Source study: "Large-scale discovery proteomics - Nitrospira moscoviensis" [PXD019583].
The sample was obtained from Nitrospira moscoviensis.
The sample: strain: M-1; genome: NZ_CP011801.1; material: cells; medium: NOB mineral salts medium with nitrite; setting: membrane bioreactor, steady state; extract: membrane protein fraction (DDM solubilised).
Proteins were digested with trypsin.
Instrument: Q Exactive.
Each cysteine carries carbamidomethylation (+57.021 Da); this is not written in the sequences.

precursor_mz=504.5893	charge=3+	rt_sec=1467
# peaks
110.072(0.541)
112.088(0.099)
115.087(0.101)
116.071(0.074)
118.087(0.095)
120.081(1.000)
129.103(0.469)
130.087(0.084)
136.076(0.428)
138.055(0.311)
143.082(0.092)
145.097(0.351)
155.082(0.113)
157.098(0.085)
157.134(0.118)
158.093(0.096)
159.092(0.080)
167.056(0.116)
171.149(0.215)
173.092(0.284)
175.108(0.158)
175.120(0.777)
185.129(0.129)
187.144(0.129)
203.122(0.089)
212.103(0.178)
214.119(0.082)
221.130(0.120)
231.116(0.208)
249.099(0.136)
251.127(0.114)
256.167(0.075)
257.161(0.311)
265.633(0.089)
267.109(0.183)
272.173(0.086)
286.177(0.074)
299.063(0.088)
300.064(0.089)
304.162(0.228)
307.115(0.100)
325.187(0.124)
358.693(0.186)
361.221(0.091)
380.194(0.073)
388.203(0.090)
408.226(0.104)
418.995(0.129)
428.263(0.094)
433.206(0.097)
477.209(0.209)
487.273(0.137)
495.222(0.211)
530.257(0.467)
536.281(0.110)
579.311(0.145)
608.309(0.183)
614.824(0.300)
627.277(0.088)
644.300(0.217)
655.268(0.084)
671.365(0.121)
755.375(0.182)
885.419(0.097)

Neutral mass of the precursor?
Neutral mass = 3 × (m/z − 1.00728) = 1510.746 Da.

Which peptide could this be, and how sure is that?
EHIDIFINPEER
Conf.: 99%

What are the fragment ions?
110.072 (imm(H)), 112.088 (imm(R-NH3)), 120.081 (imm(F)), 158.093 (y1-NH3), 175.120 (y1), 212.103 (internal NP), 249.099 (b2-H2O), 265.633 (y4^2), 267.109 (b2), 304.162 (y2), 325.187 (internal INP), 380.194 (b3), 433.206 (y3), 477.209 (b4-H2O), 495.222 (b4), 530.257 (y4), 608.309 (b5), 614.824 (y10-NH3^2), 627.277 (y5-NH3), 644.300 (y5), 755.375 (b6)

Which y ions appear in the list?
y1, y2, y3, y4 and y5.

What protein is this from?
DNA-directed RNA polymerase subunit alpha (rpoA, A0A0K2G9L2), residues 224 to 235.

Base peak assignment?
Ion imm(F) is the peak at m/z 120.081: the immonium ion of phenylalanine.